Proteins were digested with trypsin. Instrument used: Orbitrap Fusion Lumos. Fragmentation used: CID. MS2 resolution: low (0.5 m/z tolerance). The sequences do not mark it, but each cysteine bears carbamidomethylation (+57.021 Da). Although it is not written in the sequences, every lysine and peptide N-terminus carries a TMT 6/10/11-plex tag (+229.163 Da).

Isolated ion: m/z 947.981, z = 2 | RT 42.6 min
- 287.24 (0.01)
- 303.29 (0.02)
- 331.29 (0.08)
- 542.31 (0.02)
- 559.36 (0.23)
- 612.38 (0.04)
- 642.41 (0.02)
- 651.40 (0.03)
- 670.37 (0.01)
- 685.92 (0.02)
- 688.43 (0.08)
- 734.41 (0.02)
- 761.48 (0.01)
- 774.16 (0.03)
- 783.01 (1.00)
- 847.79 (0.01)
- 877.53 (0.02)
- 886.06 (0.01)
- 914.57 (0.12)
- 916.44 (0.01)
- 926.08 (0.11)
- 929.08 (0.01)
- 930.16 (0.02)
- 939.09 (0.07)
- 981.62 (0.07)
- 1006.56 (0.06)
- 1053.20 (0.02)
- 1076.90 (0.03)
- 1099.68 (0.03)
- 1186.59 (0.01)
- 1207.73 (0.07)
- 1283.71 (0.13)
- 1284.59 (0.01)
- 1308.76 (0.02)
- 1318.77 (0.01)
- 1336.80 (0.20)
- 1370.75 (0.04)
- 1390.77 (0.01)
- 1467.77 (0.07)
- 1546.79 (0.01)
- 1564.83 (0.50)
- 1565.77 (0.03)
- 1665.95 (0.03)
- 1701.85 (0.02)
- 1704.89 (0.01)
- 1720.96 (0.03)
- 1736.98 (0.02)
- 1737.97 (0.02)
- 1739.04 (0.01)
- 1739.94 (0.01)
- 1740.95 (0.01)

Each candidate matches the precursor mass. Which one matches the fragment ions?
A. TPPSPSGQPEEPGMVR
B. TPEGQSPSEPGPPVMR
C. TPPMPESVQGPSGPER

Best fit: A
Compare the matched b and y ions: 19 for A, 7 for B and 10 for C.

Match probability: 99%
Interpreted peaks:
- y5, 559.36
- y6, 688.43
- y8, 914.57
- y10, 1099.68
- y12, 1283.71
- y13, 1370.75
- y14, 1467.77
- y14++, 734.41
- y15, 1564.83
- y15++, 783.01
- b1, 331.29
- b4, 612.38
- b8, 981.62
- b10, 1207.73
- b11, 1336.80
- b15, 1720.96
- y15-H2O, 1546.79
- y15-H2O++, 774.16
- b11-H2O, 1318.77
- a1, 303.29
- precursor-H2O++, 939.09
- y12 iso1, 1284.59
- y15 iso1, 1565.77